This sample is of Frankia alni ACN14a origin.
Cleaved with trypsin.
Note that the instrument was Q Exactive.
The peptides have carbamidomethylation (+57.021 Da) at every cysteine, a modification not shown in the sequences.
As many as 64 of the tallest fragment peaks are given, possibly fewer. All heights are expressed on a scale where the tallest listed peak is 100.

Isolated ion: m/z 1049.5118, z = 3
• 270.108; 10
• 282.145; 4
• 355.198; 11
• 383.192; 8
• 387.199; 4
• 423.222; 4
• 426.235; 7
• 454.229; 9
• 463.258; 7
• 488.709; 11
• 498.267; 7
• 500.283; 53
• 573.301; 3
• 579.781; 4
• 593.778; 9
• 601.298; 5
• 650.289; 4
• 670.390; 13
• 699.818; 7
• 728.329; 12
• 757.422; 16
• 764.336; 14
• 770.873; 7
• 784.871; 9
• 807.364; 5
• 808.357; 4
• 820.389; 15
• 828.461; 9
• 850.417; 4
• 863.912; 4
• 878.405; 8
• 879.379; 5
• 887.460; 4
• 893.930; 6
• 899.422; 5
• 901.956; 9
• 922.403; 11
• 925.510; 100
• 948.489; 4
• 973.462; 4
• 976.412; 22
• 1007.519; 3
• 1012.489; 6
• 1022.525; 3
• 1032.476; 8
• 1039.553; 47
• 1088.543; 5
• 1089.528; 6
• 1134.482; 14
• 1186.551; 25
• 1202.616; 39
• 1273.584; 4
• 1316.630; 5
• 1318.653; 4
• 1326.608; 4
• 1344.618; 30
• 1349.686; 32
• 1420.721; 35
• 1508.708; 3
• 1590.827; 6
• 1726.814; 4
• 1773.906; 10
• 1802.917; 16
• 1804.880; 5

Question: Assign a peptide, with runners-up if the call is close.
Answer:
#1 ASPPSSGSHNPDPLPDGIAFYNPASGIPVER (confidence 99%)

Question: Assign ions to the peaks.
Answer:
m/z 270.108: PDG internal
m/z 282.145: SPP internal
m/z 355.198: SGIP internal
m/z 383.192: LPDG internal
m/z 423.222: PDPL internal
m/z 426.235: PASGI internal
m/z 454.229: PDGIA internal
m/z 463.258: y9 2+
m/z 500.283: y4
m/z 601.298: PDGIAF internal
m/z 670.390: y6
m/z 757.422: y7
m/z 807.364: b17 2+
m/z 808.357: b9
m/z 828.461: y8
m/z 863.912: b18 2+
m/z 899.422: b19 2+
m/z 901.956: y17 2+
m/z 922.403: b10
m/z 925.510: y9
m/z 1022.525: y10-NH3
m/z 1039.553: y10
m/z 1134.482: b12
m/z 1186.551: b24-H2O 2+
m/z 1202.616: y11
m/z 1316.630: a14
m/z 1326.608: b14-H2O
m/z 1344.618: b14
m/z 1349.686: y12
m/z 1420.721: y13
m/z 1590.827: y15
m/z 1726.814: b18
m/z 1802.917: y17